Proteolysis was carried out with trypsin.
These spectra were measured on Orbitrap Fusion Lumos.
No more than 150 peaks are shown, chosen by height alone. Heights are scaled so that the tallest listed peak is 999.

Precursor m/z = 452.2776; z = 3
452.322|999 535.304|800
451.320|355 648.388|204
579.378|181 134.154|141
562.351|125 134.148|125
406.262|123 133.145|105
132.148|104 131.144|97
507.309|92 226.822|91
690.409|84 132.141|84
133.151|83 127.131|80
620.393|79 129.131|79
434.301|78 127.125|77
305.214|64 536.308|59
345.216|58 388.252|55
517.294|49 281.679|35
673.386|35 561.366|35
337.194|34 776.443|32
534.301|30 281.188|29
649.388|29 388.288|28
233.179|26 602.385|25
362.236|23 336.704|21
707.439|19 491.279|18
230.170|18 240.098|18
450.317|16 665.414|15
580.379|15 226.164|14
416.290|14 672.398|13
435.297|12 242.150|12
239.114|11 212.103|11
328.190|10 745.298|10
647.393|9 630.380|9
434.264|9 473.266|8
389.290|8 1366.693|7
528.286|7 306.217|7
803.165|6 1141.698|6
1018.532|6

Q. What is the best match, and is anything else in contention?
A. (tmtpro)-TELGAQK(tmtpro), probable

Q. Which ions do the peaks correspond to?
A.
127.125	tag reporter
127.131	tag reporter
129.131	tag reporter
131.144	tag reporter
132.141	tag reporter
132.148	tag reporter
133.145	tag reporter
133.151	tag reporter
134.148	tag reporter
134.154	tag reporter
226.164	y1++
242.150	int. LGA
281.679	y2-NH3++
305.214	intact tag
306.217	intact tag 13C
406.262	b1
507.309	a2
517.294	b2-H2O
535.304	b2
536.308	b2 13C
561.366	y2-H2O
562.351	y2-NH3
579.378	y2
580.379	y2 13C
620.393	a3
630.380	b3-H2O
648.388	b3
649.388	b3 13C
690.409	y4-NH3
707.439	y4
776.443	b5

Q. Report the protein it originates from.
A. tRNA dimethylallyltransferase (miaA, A0A162G420), residues 133 to 139.

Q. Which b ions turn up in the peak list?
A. b1, b2, b3 and b5.

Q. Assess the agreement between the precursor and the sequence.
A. The computed m/z is 452.2777; the error is therefore -0.3 ppm.

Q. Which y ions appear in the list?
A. y1, y2 and y4.